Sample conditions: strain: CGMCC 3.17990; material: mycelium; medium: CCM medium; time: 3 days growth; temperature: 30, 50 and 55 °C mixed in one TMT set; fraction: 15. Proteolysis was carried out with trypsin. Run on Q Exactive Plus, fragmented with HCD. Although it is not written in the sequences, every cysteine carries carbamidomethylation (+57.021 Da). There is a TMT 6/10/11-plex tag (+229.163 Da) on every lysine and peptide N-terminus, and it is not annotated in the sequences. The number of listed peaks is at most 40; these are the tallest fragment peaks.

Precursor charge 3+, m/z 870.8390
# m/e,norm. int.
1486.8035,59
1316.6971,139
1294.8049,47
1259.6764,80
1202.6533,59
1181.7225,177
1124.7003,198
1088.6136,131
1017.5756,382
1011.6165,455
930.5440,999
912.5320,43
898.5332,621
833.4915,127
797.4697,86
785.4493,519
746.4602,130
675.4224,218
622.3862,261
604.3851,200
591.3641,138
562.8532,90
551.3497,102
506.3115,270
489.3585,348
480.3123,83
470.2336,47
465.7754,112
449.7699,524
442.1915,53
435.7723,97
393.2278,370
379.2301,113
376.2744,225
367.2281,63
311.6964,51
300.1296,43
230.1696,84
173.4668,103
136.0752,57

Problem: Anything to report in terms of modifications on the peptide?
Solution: No modifications to list.

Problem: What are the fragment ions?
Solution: y7 (930.5440), b6 (898.5332), b6 2+ (449.7699), b5 (785.4493), b7 (1011.6165), y8 (1017.5756), b5 2+ (393.2278), y2 (489.3585), b7 2+ (506.3115), b4 (622.3862), y1 (376.2744), y4 (675.4224), y3 (604.3851), b8 (1124.7003), b9 (1181.7225), y12 (1316.6971), b9 2+ (591.3641), y9 (1088.6136), y5 (746.4602), y6 (833.4915), y7 2+ (465.7754), b3 (551.3497), b8 2+ (562.8532), b14 2+ (797.4697), intact tag (230.1696), b2 (480.3123), y11 (1259.6764), b1 (367.2281), y14 (1486.8035), y10 (1202.6533), immonium Y (136.0752), int. PSAAD (442.1915), b4 2+ (311.6964), b10 (1294.8049), int. GGNA (300.1296), y7-H2O (912.5320)

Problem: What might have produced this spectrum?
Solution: {"HLAAYLLLGLGGNASPSAADIK": "99%"}

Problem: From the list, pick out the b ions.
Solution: b1, b2, b3, b4, b5, b6, b7, b8, b9, b10 and b14.

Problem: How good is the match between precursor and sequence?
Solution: Computed m/z 870.8388, giving +0.2 ppm error.